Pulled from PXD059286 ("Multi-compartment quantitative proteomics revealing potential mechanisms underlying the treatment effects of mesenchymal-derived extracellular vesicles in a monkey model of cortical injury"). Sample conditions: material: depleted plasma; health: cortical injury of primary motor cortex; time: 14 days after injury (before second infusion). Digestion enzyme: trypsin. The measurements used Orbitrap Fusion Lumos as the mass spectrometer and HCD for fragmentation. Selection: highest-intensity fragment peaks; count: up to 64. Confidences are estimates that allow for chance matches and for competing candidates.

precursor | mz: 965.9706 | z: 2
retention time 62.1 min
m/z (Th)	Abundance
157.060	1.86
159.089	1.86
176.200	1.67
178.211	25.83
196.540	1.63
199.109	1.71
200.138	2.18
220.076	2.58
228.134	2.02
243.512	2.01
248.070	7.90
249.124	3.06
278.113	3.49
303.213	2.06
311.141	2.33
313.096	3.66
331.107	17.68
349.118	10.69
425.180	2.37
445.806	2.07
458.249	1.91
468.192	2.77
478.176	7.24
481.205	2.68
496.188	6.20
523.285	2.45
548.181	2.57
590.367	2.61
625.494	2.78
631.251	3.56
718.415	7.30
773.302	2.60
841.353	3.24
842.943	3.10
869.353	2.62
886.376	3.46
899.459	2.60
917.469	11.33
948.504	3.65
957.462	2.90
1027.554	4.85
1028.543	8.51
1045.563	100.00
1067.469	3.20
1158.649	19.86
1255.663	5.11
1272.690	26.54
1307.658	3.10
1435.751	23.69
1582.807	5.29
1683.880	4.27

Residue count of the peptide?
It contains 16 residues.

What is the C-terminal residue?
Lysine, i.e. K.

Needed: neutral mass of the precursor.
1929.927 Da = 2 × (m/z − 1.00728).

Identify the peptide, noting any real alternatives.
C(cam)STFYNLPTEQSSLRK
Confidence: near certain
Other contenders: nothing close

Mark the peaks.
199.109 int PT
200.138 int NL-CO
220.076 a2
228.134 int NL
248.070 b2
249.124 int TF
278.113 int YN
303.213 y2
311.141 int FY
331.107 b3-H2O
349.118 b3
425.180 int FYN
468.192 a4
478.176 b4-H2O
496.188 b4
523.285 y9^2
590.367 y5
718.415 y6
869.353 b7-NH3
886.376 b7
948.504 y8
957.462 prec-NH3^2
1027.554 y9-H2O
1028.543 y9-NH3
1045.563 y9
1158.649 y10
1255.663 y11-NH3
1272.690 y11
1435.751 y12
1582.807 y13
1683.880 y14

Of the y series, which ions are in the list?
y2, y5, y6, y8, y9, y10, y11, y12, y13 and y14.

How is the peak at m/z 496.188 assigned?
m/z 496.188 is due to b4, that is, the first 4 residues (CSTF), charge 1+.